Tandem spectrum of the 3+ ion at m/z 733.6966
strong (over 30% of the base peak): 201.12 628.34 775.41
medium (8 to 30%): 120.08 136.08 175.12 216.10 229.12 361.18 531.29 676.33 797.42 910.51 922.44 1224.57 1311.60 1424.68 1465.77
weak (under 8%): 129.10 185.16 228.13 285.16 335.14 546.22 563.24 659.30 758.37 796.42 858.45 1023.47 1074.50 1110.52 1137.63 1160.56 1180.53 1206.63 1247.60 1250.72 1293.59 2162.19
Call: DLYGNIVLSGGSTM(ox)FPGIADR
Chance of being right: 65%
Runners-up: DLYGNIVLSGGSTMYPGIADR (35%)
The evidence is split between these peptides.
Measured neutral mass: 2198.068 Da
Fragment ions, assuming the first: 120.08 [imm F]; 136.08 [imm Y]; 175.12 [y1]; 201.12 [a2]; 228.13 [internal NI]; 229.12 [b2]; 285.16 [internal GNI]; 335.14 [internal YGN]; 361.18 [y3]; 531.29 [y5]; 546.22 [b5-NH3]; 563.24 [b5]; 628.34 [y6]; 659.30 [b6-NH3]; 676.33 [b6]; 758.37 [b7-NH3]; 858.45 [y8-CH4SO]; 922.44 [y8]; 1110.52 [y10]; 1160.56 [y12-CH4SO]; 1224.57 [y12]; 1247.60 [y13-CH4SO]; 1293.59 [y13-H2O]; 1311.60 [y13]

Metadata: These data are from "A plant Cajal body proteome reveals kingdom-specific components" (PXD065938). Species of origin: Nicotiana benthamiana. Sample details: material: leaf nuclear fractions and isolated Cajal bodies; extract: fluorescence-activated sorted nuclei and particles, crosslink reversed; method: label-free, Orbitrap Exploris 480, top20 HCD; pooled peak list. Enzymatic digestion was performed using trypsin. Processing: isotope clusters collapsed and converted to charge 1; other peaks left as measured.